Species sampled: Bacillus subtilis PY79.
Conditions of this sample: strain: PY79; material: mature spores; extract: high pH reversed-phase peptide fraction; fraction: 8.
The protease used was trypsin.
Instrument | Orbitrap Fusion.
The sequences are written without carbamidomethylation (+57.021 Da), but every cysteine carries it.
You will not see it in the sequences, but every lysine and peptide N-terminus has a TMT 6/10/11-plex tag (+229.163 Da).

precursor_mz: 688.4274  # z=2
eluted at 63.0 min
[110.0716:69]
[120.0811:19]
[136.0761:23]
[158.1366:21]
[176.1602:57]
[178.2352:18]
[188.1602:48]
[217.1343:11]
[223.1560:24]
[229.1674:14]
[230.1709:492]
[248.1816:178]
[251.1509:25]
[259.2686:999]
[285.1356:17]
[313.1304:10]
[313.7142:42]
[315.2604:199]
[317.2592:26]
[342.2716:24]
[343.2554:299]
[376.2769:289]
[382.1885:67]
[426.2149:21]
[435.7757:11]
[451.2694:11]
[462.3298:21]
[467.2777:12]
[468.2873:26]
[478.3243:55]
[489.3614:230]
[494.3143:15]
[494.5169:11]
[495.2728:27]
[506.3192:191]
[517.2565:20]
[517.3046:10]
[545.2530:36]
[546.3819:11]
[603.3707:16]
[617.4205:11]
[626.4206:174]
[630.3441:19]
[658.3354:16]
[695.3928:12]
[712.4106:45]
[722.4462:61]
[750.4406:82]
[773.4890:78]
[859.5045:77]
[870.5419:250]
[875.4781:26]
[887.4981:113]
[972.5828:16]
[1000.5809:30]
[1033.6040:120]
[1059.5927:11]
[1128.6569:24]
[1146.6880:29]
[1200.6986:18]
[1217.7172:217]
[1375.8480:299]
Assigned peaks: immonium H 110.07 | immonium F 120.08 | immonium Y 136.08 | internal-HI-CO 223.16 | cleaved tag 230.17 | internal-HI 251.15 | internal-FH 285.14 | a1 315.26 | b1 343.26 | y1 376.28 | internal-PFH 382.19 | y5(2+) 435.78 | a2 478.32 | y2 489.36 | internal-PFHI 495.27 | b2 506.32 | y6(2+) 517.30 | internal-YPFH 545.25 | b3 603.37 | y3 626.42 | a4 722.45 | b4 750.44 | y4 773.49 | a5 859.50 | y5 870.54 | b5 887.50 | a6 972.58 | b6 1000.58 | y6 1033.60 | prec 1375.85
Proposed sequence: IYPFHIK (confidence 0.99)
Elemental formula: C63[13C]8H108N12[15N]2O13
Explained intensity: 63%
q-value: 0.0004
Protein: Spore coat protein B (cotB, P07789)
Location: 213-219
Taxon: Bacillus subtilis